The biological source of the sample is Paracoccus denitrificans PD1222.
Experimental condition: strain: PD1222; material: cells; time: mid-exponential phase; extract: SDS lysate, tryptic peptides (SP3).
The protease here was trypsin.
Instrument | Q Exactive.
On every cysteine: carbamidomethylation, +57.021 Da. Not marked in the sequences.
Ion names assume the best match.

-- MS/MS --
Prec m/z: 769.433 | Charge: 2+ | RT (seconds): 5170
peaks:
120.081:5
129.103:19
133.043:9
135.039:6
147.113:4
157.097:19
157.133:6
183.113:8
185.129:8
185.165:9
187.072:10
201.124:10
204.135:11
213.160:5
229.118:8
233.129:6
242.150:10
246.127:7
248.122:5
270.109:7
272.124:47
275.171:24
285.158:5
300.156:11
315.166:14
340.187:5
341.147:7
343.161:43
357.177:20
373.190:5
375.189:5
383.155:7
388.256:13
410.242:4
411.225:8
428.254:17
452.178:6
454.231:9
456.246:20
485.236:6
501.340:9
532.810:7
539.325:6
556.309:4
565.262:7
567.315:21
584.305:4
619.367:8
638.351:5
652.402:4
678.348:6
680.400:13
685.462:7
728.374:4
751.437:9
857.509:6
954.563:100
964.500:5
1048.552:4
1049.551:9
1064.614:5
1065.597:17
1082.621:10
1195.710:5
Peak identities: a(2) = 129.103 | y(1) = 147.113 | b(2) = 157.097 | int. AL-CO = 157.133 | int. AL = 185.129 | int. DA = 187.072 | y(2) = 204.135 | int. LQ = 242.150 | int. PGD = 270.109 | b(3) = 272.124 | y(3) = 275.171 | int. DAL = 300.156 | a(4) = 315.166 | int. PGDA = 341.147 | b(4) = 343.161 | int. GDAL = 357.177 | y(4) = 388.256 | int. ALQP = 410.242 | a(5) = 428.254 | int. PGDAL = 454.231 | b(5) = 456.246 | y(5) = 501.340 | y(11)-H2O 2+ = 532.810 | a(6) = 556.309 | int. PGDALL = 567.315 | b(6) = 584.305 | y(7) = 685.462 | y(9) = 857.509 | y(10) = 954.563 | y(11)-H2O = 1064.614 | y(11)-NH3 = 1065.597 | y(11) = 1082.621 | y(12) = 1195.710
Top candidate: GVDALQPGDALLIAGK
Confidence: 99%
Molecular formula: C68H116N18O22
Monoisotopic mass: 1536.8512 Da
Bond coverage: 12 of 15
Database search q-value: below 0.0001
Protein: UDP-N-acetylmuramoyl-L-alanyl-D-glutamate--2,6-diaminopimelate ligase (murE, A1AZK4)
Position in protein: 442-457
Organism: Paracoccus denitrificans